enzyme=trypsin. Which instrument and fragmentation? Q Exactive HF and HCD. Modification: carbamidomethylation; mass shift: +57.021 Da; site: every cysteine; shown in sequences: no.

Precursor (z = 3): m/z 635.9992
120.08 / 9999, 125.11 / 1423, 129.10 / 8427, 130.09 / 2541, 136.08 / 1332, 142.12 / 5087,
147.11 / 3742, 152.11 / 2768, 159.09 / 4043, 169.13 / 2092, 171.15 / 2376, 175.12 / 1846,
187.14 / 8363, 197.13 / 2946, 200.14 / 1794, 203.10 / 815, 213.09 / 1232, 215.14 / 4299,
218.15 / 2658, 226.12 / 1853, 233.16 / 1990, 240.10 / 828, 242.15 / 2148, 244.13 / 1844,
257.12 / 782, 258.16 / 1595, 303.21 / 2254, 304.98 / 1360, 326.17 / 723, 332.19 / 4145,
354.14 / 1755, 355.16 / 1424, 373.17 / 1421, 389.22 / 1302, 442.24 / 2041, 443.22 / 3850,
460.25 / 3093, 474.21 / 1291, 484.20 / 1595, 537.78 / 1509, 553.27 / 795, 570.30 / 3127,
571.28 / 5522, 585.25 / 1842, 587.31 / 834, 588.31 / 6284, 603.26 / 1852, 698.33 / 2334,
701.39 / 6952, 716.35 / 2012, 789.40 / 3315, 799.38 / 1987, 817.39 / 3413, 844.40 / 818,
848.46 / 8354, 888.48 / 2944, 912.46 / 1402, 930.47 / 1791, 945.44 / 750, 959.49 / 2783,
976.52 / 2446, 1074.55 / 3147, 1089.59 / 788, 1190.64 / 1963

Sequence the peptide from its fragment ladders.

The neutral mass is 1904.976 Da for the 3+ precursor at m/z 635.9992.

y series, reading in from the C-terminus, initial value water plus a proton (19.018):
y1 147.11: +128.09 = K
y2 218.15: +71.04 = A
y3 332.19: +114.04 = N
y4 460.25: +128.06 = Q
y5 588.31: +128.06 = Q
y6 701.39: +113.08 = L/I
y7 848.46: +147.07 = F
y8 976.52: +128.06 = Q
y9 1089.59: +113.07 = L/I
y10 1190.64: +101.05 = T
From the final y ion to the full peptide (MH+): 715.34 = a stretch that the mass alone does not identify

With a proton (1.007) as the starting point, the b ladder from the N-terminus reads:
b2 215.14: +214.13 = perhaps L/I + T (order unknown)
b? 587.31: +372.17 = a gap consistent with W + W
b? 716.35: +129.04 = E
b? 817.39: +101.04 = T
b? 930.47: +113.08 = L/I

From these steps alone: [214.13][372.17]ETLQFLQQNAK. Mass does not tell L from I, so L stands for either.

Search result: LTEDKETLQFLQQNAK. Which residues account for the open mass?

The gap of 214.13 is LT, calculated 214.132.
The gap of 372.17 is EDK, calculated 372.164.
Whole peptide: calculated 1904.984 Da, measured 1904.976.

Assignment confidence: 99%
Peak annotations: imm F 120.08, y1-H2O 129.10, a2 187.14, y7 848.46, y6 701.39, y5 588.31, y5-NH3 571.28, b2 215.14, y3 332.19, y4-NH3 443.22, y1 147.11, b7 817.39, a7 789.40, y4 460.25, b2-H2O 197.13, y8-NH3 959.49, y2 218.15, y1-NH3 130.09, y8 976.52, b6-H2O 698.33, int(LQ) 242.15, y4-H2O 442.24, b6 716.35, b7-H2O 799.38, y10 1190.64, int(DK) 244.13, y2-H2O 200.14, b8 930.47, int(EDK-H2O) 355.16, int(EDK) 373.17, b8-H2O 912.46, int(LQF) 389.22, int(TEDK) 474.21, b5 587.31, y9 1089.59, int(QQ) 257.12, b3-H2O 326.17